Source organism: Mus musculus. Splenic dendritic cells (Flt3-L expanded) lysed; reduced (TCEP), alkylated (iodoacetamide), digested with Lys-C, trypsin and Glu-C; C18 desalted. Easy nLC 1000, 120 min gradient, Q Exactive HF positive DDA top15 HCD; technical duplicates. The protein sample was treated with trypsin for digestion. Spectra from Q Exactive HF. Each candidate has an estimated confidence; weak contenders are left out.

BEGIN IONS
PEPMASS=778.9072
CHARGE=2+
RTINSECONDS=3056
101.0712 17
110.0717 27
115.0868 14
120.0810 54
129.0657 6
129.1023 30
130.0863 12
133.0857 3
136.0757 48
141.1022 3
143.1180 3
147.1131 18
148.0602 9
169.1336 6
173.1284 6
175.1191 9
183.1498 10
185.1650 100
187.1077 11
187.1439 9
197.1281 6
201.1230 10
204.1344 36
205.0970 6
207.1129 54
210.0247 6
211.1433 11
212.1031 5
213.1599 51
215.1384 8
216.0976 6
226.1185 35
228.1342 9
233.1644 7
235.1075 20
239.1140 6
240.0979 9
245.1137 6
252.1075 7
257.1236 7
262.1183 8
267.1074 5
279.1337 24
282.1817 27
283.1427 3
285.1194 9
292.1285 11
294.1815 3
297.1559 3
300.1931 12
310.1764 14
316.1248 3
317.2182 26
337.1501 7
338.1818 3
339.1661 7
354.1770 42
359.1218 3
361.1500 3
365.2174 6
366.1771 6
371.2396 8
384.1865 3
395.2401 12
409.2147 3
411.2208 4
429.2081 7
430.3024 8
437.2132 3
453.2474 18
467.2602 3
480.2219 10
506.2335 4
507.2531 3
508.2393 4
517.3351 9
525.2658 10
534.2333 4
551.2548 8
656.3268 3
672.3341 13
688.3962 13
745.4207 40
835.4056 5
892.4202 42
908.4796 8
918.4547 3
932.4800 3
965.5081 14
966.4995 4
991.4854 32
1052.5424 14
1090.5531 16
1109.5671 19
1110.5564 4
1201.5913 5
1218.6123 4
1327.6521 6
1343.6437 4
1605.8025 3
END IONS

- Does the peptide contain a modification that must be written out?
  None to report.

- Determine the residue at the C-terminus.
  K (lysine).

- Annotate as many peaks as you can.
  147.1131 y1 +K, 310.1764 y2 +Y, 411.2208 y3 +T, 525.2658 y4 +N, 672.3341 y5 +F, 835.4056 y6 +Y, 892.4202 y7 +G, 991.4854 y8 +V, 1090.5531 y9 +V, 1218.6123 y10 +Q, 211.1433 b2 +IP, 467.2602 b4 +QQ, 129.1023 y1-H2O, 130.0863 y1-NH3, 507.2531 y4-H2O, 508.2393 y4-NH3, 1201.5913 y10-NH3, 183.1498 a2, 354.1770 int PQQ, 453.2474 int PQQV, 101.0712 imm Q, 120.0810 imm F, 136.0757 imm Y

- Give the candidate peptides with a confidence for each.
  {"IPQQVVGYFNTYK": "firm"}

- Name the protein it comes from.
  Copine-3 (Cpne3, Q8BT60), residues 511 to 523.